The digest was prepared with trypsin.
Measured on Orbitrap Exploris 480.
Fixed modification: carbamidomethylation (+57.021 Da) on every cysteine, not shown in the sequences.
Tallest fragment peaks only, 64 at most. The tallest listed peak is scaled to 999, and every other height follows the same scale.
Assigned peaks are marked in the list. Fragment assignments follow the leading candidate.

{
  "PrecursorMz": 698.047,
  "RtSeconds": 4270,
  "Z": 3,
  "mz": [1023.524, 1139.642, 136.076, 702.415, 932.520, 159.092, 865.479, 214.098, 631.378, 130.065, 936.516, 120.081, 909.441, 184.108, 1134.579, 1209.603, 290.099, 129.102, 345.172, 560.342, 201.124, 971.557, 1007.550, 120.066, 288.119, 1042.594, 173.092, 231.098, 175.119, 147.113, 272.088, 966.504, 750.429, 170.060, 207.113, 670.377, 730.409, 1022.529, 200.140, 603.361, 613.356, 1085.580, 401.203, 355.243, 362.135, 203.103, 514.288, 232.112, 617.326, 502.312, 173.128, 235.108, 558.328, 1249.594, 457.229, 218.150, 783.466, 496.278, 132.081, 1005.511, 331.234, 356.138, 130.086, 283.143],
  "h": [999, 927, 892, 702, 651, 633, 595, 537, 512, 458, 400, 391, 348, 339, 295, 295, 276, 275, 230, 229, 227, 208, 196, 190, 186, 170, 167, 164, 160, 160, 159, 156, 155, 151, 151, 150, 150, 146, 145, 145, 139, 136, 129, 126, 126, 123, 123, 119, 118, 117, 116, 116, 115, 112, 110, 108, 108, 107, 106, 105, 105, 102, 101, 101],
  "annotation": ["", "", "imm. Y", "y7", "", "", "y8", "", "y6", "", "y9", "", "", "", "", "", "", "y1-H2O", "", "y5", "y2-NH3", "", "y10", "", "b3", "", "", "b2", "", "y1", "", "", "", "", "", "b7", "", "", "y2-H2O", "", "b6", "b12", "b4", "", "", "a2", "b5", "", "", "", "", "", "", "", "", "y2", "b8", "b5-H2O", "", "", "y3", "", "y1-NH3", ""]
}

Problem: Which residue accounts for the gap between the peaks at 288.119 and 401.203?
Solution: The interval measures 113.084 and matches leucine or isoleucine (L/I), residue mass 113.084.

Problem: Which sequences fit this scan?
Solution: TEGLLVGISSGAAAYAATQIAK
Certainty: very high
Not ruled out: none in contention

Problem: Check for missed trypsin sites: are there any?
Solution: Missed cleavages: none.

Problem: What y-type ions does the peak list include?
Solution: y1, y2, y3, y5, y6, y7, y8, y9 and y10.

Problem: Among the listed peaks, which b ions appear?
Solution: b2, b3, b4, b5, b6, b7, b8 and b12.